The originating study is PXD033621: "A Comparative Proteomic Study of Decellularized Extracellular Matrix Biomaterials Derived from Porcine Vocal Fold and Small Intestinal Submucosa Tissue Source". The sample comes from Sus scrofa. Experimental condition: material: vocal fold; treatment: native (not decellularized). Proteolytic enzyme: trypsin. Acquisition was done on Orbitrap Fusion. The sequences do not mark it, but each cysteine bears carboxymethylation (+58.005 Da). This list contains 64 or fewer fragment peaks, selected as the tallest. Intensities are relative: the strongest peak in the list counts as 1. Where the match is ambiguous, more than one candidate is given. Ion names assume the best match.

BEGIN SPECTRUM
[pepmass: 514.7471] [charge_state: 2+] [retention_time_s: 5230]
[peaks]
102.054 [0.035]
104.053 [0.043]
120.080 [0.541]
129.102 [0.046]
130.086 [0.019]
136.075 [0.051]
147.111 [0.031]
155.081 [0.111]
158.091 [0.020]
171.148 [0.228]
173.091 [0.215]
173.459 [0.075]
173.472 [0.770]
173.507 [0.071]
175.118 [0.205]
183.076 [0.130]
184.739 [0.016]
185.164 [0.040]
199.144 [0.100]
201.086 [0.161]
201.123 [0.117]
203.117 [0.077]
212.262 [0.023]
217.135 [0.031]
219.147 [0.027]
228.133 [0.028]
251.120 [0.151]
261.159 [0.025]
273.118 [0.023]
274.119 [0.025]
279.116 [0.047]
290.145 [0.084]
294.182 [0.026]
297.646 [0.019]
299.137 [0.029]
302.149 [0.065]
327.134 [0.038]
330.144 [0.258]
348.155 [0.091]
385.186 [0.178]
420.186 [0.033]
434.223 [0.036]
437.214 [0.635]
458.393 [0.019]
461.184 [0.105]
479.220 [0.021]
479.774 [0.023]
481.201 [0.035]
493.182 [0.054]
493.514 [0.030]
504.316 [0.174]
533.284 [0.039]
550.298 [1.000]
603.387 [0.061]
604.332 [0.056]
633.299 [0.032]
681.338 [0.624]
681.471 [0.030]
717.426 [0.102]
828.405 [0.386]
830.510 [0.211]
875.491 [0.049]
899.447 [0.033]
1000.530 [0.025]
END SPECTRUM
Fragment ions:
a1	102.05
immonium M	104.05
immonium F	120.08
y1-NH3	158.09
a2	173.09
y1	175.12
b2-H2O	183.08
b2	201.09
int(FM-CO)	251.12
int(LF)	261.16
y2-NH3	273.12
int(FM)	279.12
y2	290.15
b3-H2O	330.14
b3	348.16
y3-NH3	420.19
y3	437.21
b4-H2O	461.18
y4	550.30
y5	681.34
y6	828.41
y7	899.45
Possible peptides:
  EAFMLFDR (0.99)
Formula: C47H69N11O13S
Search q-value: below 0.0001